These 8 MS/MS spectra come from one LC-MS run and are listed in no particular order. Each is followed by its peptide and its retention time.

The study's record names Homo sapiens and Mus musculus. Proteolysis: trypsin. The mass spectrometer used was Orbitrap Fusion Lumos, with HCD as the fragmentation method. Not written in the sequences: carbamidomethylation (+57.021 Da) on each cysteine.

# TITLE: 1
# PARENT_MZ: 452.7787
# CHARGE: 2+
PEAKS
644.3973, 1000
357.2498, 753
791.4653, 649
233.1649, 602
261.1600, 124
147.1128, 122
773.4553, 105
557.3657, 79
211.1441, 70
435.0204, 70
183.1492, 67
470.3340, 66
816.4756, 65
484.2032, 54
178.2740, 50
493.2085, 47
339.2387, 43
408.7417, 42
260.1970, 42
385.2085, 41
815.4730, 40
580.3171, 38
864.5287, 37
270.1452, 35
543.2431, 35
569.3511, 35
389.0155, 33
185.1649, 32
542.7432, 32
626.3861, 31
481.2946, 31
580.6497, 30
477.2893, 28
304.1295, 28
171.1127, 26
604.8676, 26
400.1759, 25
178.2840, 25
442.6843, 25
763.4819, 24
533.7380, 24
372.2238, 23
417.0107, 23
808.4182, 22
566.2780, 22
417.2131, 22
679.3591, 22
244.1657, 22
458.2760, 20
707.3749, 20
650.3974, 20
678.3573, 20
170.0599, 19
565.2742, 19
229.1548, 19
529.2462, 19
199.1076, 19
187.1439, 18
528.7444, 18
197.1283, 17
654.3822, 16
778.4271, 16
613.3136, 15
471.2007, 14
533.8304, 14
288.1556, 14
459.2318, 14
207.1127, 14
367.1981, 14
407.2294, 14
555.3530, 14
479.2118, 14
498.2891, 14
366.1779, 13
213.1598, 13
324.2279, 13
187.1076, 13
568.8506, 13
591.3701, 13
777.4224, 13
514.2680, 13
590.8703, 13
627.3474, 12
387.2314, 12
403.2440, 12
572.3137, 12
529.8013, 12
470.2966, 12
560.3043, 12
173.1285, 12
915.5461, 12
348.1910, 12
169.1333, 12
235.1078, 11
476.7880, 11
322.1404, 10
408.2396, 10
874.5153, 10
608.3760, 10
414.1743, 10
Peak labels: 147.11 y1 +K, 260.20 y2 +L, 357.25 y3 +P, 470.33 y4 +L, 557.37 y5 +S, 644.40 y6 +S, 791.47 y7 +F, 261.16 b2 +IF, 348.19 b3 +S, 339.24 y3-H2O, 626.39 y6-H2O, 773.46 y7-H2O, 387.23 y7-H2O++, 417.21 b4-H2O, 627.35 b6-H2O, 233.16 a2, 183.15 int LP-CO, 207.11 int FS-CO, 211.14 int LP, 235.11 int FS, 270.15 int SSL-H2O, 288.16 int SSL, 304.13 int FSS-H2O, 322.14 int FSS, 324.23 int LPL, 385.21 int SSLP
Candidates, best first:
1) IFSSLPLK, very strong
Elution time: 36.4 minutes

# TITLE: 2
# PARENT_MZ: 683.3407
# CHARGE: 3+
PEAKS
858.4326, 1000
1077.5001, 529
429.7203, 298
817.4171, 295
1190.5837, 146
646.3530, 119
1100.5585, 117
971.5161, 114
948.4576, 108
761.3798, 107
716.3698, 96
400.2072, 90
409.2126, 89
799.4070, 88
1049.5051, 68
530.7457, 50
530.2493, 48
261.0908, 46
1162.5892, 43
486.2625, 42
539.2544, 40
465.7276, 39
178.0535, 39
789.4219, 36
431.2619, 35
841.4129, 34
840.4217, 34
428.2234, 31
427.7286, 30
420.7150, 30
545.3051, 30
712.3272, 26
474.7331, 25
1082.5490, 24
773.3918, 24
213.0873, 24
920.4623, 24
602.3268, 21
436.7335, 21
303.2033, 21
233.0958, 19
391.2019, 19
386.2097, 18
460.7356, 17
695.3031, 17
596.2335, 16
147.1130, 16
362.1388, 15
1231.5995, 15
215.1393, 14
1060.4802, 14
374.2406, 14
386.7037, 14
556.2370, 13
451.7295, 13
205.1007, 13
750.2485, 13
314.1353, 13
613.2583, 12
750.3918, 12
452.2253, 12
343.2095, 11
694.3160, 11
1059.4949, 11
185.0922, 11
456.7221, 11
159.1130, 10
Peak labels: 147.11 y1 +K, 303.20 y3 +GV, 374.24 y4 +A, 431.26 y5 +G, 545.31 y6 +N, 646.35 y7 +T, 761.38 y8 +D, 858.43 y9 +P, 429.72 y9++, 971.52 y10 +L, 486.26 y10++, 1100.56 y11 +E, 1231.60 y12 +M, 343.21 b3 +SVR, 602.33 b6 +AST, 716.37 b7 +N, 817.42 b8 +T, 409.21 b8++, 948.46 b9 +M, 474.73 b9++, 1077.50 b10 +E, 539.25 b10++, 1190.58 b11 +L, 840.42 y9-H2O, 841.41 y9-NH3, 420.72 y9-H2O++, 1082.55 y11-H2O, 799.41 b8-H2O, 400.21 b8-H2O++, 465.73 b9-H2O++, 1059.49 b10-H2O, 1060.48 b10-NH3, 530.25 b10-H2O++, 530.75 b10-NH3++, 159.11 a2, 789.42 a8, 920.46 a9, 1049.51 a10, 1162.59 a11, 185.09 int PD-CO, 205.10 int TM-CO, 213.09 int PD, 233.10 int TM, 261.09 int ME, 314.14 int PDT, 362.14 int TME, 556.24 int PDTNGA
Candidates, best first:
1) SVRASTNTMELPDTNGAGVK, very strong
Elution time: 29.0 minutes

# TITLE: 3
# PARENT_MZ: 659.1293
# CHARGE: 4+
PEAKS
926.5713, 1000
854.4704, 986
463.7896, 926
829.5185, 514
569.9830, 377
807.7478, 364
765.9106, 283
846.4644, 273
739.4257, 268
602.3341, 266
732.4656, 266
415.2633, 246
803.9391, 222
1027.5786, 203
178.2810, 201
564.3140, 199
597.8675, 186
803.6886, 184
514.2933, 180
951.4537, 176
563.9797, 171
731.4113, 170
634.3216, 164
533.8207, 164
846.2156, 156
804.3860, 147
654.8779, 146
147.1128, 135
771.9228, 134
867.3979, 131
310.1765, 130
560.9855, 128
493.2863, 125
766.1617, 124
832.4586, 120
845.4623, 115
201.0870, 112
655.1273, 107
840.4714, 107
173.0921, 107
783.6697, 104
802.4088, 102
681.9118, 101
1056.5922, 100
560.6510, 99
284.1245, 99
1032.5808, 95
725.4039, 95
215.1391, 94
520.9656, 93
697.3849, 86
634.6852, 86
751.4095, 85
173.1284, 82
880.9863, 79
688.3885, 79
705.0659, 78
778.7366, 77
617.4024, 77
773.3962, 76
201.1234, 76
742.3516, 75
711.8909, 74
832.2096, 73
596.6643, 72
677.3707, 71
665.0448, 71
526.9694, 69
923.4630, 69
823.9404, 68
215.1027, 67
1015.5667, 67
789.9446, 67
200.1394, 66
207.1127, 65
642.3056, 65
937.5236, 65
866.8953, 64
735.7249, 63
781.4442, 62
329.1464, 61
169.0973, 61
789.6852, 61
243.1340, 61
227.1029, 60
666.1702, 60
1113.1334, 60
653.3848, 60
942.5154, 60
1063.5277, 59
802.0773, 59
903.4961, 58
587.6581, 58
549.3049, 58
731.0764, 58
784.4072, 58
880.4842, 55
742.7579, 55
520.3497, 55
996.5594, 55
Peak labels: 147.11 y1 +K, 310.18 y2 +Y, 732.47 y6, 829.52 y7 +P, 415.26 y7++, 926.57 y8 +P, 463.79 y8++, 560.99 y15+++, 533.82 b8++, 597.87 b9++ +K, 681.91 b11++ +PA, 739.43 b12++ +D, 493.29 b12+++, 789.94 b13++ +T, 526.97 b13+++, 854.47 b14++ +E, 569.98 b14+++, 602.33 b15+++ +P, 634.69 b16+++ +P, 1056.59 b18++ +PL, 1113.13 b19++ +L, 653.38 b5-NH3, 845.46 b14-H2O++, 942.52 b16-H2O++, 654.88 precursor-NH3++++, 169.10 int PA, 227.10 int EP, 284.12 int PAD, 520.35 int PPLLV, 617.40 int PPPLLV, 655.13 precursor-NH3++++ iso1
Candidates, best first:
1) RRLFPPWIKPADTEPPPLLVYK, very strong
Elution time: 44.6 minutes

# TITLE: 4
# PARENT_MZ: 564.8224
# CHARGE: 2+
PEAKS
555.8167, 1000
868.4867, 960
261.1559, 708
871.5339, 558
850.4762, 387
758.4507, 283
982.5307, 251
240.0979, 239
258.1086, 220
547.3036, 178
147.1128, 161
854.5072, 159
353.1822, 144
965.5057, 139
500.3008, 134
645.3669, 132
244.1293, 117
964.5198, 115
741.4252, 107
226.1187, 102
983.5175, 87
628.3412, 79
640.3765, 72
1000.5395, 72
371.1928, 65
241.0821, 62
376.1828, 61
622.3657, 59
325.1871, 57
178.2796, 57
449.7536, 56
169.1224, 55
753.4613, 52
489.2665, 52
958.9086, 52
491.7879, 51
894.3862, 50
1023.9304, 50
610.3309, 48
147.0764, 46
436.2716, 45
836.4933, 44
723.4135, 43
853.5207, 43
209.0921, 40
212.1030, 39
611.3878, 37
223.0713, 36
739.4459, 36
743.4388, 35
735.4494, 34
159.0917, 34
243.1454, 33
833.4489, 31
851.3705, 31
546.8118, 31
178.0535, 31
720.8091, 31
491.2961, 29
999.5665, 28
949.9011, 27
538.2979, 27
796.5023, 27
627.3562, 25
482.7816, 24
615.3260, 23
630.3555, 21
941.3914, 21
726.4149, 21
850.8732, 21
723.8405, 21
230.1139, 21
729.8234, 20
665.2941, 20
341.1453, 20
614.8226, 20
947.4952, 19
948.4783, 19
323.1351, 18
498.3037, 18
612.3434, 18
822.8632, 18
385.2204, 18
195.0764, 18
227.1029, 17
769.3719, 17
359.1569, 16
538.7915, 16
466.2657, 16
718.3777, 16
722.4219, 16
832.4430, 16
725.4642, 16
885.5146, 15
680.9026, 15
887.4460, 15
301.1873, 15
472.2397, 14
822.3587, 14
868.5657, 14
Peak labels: 147.11 y1 +K, 261.16 y2 +N, 376.18 y3 +D, 489.27 y4 +L, 645.37 y5 +R, 758.45 y6 +L, 871.53 y7 +L, 436.27 y7++, 500.30 y8++ +Q, 258.11 b2 +EQ, 371.19 b3 +L, 640.38 b5 +LR, 753.46 b6 +L, 868.49 b7 +D, 982.53 b8 +N, 243.15 y2-H2O, 244.13 y2-NH3, 359.16 y3-NH3, 472.24 y4-NH3, 627.36 y5-H2O, 628.34 y5-NH3, 741.43 y6-NH3, 853.52 y7-H2O, 854.51 y7-NH3, 491.30 y8-H2O++, 491.79 y8-NH3++, 240.10 b2-H2O, 241.08 b2-NH3, 353.18 b3-H2O, 466.27 b4-H2O, 622.37 b5-H2O, 735.45 b6-H2O, 850.48 b7-H2O, 964.52 b8-H2O, 965.51 b8-NH3, 230.11 a2, 725.46 a6, 555.82 precursor-H2O++, 385.22 int RLD, 498.30 int LRLD
Candidates, best first:
1) EQLLRLDNK, very strong
Elution time: 28.2 minutes

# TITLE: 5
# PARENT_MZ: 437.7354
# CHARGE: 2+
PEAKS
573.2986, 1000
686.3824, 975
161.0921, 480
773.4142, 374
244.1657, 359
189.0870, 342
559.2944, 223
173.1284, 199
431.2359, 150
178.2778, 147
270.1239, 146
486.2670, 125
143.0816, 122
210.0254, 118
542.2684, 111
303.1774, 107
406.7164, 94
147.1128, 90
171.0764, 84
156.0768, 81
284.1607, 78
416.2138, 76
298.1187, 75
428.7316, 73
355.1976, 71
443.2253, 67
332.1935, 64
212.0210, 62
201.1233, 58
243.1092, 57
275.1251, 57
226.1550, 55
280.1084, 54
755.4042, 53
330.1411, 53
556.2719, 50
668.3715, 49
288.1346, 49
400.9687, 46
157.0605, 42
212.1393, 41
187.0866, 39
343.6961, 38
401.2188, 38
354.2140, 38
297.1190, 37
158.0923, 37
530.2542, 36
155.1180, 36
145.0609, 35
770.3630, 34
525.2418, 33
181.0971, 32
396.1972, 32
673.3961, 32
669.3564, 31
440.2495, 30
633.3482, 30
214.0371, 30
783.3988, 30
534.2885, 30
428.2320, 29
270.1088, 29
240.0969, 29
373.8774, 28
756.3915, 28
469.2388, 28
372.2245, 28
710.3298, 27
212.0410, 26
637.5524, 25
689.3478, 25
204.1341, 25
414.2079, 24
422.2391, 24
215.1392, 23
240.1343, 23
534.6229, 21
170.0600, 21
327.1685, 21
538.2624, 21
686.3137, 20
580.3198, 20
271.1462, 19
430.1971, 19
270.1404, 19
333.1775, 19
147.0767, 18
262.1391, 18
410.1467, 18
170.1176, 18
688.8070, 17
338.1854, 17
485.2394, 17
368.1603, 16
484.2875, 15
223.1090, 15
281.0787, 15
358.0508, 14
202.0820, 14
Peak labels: 147.11 y1 +K, 244.17 y2 +P, 372.22 y3 +Q, 486.27 y4 +N, 573.30 y5 +S, 686.38 y6 +L, 343.70 y6++, 773.41 y7 +S, 189.09 b2 +TS, 226.16 y2-H2O, 354.21 y3-H2O, 355.20 y3-NH3, 469.24 y4-NH3, 556.27 y5-NH3, 668.37 y6-H2O, 669.36 y6-NH3, 755.40 y7-H2O, 756.39 y7-NH3, 171.08 b2-H2O, 284.16 b3-H2O, 485.24 b5-H2O, 161.09 a2, 428.73 precursor-H2O++, 173.13 int SL-CO, 201.12 int SL, 202.08 int SN, 243.11 int NQ, 330.14 int SNQ, 443.23 int LSNQ
Candidates, best first:
1) TSLSNQPK, very strong
Elution time: 9.2 minutes

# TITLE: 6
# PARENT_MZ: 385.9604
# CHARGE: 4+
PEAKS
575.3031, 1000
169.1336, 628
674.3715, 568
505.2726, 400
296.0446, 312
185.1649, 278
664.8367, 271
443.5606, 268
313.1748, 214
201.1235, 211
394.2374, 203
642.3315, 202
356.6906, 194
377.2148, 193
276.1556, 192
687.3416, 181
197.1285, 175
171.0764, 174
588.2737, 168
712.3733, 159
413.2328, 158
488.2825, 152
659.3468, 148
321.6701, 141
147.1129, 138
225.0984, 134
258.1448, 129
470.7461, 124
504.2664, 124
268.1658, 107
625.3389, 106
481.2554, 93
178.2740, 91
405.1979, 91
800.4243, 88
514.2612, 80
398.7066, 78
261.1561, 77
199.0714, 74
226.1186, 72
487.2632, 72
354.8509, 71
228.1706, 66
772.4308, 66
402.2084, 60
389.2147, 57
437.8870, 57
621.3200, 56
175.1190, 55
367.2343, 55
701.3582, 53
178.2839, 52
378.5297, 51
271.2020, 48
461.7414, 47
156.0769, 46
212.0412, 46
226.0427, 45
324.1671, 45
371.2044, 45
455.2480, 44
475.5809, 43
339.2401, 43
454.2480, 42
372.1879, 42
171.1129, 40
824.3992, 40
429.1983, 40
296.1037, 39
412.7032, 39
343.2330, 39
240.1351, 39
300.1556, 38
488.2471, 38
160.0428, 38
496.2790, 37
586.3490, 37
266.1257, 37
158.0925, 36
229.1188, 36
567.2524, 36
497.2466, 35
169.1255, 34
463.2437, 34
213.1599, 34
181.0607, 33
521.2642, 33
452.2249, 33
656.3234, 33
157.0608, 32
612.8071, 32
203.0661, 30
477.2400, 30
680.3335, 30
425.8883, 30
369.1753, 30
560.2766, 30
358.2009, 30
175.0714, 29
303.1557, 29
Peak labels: 175.12 y1 +R, 377.21 y3 +TT, 505.27 y4 +Q, 642.33 y5 +H, 321.67 y5++, 371.20 y6++ +V, 621.32 y10++, 664.84 y11++ +S, 443.56 y11+++, 481.26 y12+++ +I, 213.16 b2 +VI, 800.42 b7, 158.09 y1-NH3, 487.26 y4-H2O, 488.25 y4-NH3, 612.81 y10-NH3++, 656.32 y11-NH3++, 712.37 y12-H2O++, 185.16 a2, 772.43 a7
Candidates, best first:
1) VISSREQVHQTTR, very strong
Elution time: 12.0 minutes

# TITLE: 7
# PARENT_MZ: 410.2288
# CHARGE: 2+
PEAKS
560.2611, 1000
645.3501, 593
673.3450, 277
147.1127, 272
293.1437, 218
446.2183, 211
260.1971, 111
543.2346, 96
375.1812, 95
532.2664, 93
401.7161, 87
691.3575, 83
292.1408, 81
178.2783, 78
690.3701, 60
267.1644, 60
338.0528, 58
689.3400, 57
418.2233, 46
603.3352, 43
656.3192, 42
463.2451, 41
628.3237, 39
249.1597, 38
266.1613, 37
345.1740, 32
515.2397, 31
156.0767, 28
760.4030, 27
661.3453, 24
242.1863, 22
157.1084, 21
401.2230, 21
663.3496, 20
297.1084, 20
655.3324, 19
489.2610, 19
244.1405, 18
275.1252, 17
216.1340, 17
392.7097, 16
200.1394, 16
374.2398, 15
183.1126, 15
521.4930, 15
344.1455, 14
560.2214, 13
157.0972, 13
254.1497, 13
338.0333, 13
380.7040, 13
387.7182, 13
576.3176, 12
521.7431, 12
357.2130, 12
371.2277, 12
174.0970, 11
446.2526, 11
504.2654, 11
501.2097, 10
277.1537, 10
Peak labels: 147.11 y1 +K, 260.20 y2 +L, 374.24 y3 +N, 576.32 y5 +MA, 663.35 y6 +S, 244.14 b2 +RS, 375.18 b3 +M, 446.22 b4 +A, 560.26 b5 +N, 673.35 b6 +L, 242.19 y2-H2O, 357.21 y3-NH3, 543.23 b5-NH3, 655.33 b6-H2O, 656.32 b6-NH3, 418.22 a4, 532.27 a5, 645.35 a6, 401.22 precursor-H2O++, 401.72 precursor-NH3++
Candidates, best first:
1) RSMANLK, very strong
Elution time: 11.6 minutes

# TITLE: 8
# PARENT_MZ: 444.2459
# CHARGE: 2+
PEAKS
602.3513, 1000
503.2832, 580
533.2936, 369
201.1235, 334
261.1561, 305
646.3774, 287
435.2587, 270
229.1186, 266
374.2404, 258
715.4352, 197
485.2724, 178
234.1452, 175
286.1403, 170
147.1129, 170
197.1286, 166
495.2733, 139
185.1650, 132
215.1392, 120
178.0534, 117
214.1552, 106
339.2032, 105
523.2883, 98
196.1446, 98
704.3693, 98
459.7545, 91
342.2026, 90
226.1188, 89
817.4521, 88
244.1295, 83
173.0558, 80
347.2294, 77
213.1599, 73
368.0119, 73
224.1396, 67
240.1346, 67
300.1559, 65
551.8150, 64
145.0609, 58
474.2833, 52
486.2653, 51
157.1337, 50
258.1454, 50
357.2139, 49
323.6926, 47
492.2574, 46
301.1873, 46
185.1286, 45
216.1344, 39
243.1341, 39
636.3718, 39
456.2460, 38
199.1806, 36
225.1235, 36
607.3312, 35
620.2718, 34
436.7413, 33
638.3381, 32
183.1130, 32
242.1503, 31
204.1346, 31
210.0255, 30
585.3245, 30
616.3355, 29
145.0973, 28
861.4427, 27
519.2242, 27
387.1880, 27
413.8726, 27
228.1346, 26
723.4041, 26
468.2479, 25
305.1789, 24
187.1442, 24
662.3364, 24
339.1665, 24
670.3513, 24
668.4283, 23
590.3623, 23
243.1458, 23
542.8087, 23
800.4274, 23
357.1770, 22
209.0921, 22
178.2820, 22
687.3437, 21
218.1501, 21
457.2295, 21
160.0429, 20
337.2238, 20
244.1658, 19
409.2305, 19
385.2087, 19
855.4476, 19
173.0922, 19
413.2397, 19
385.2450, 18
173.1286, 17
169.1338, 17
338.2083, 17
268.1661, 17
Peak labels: 147.11 y1 +K, 261.16 y2 +N, 374.24 y3 +L, 503.28 y4 +E, 602.35 y5 +V, 715.44 y6 +I, 173.06 b2 +GD, 286.14 b3 +I, 385.21 b4 +V, 243.15 y2-H2O, 244.13 y2-NH3, 357.21 y3-NH3, 485.27 y4-H2O, 585.32 y5-NH3, 145.06 a2, 258.15 a3, 339.17 int ELN-H2O, 342.20 int IVE, 357.18 int ELN, 456.25 int VELN, 457.23 int DIVE
Candidates, best first:
1) GDIVELNK, very strong
Elution time: 26.6 minutes